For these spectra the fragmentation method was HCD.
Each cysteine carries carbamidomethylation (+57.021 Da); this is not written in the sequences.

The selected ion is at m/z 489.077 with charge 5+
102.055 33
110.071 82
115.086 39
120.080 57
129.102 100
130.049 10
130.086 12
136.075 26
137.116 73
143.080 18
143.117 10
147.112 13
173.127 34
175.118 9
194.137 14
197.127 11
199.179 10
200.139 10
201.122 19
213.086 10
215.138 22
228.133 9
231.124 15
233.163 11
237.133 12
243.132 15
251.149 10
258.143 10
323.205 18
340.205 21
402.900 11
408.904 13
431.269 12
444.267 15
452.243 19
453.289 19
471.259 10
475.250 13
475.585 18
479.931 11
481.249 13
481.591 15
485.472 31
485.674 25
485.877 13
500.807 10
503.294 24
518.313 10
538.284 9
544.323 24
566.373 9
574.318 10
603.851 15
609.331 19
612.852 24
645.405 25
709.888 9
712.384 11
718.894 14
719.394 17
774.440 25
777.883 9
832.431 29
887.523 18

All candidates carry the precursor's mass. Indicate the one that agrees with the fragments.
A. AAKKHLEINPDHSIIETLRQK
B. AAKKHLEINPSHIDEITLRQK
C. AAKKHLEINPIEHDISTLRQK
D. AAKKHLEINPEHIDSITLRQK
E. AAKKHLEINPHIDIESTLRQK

A: AAKKHLEINPDHSIIETLRQK.

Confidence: 99%
What each peak is:
imm(E) 102.055
imm(H) 110.071
a2 115.086
y1-H2O 129.102
y1-NH3 130.086
b2 143.080
y1 147.112
int(SI-CO) 173.127
int(TL-H2O) 197.127
b4^2 200.139
int(SI) 201.122
int(PD) 213.086
int(TL) 215.138
int(IN) 228.133
int(LE) 243.132
int(HL) 251.149
y2-NH3 258.143
y5^2 323.205
y10^3 408.904
y3 431.269
y7^2 444.267
b12^3 452.243
b13^3 481.249
p-H2O^5 485.472
p-NH3^5 485.674
p-NH3^5 M+1 485.877
y8^2 500.807
b9^2 503.294
b5-H2O 518.313
y9^2 544.323
y10-H2O^2 603.851
b11^2 609.331
y10^2 612.852
y5 645.405
y12-H2O^2 709.888
y12^2 718.894
y12^2 M+1 719.394
y6 774.440
y7 887.523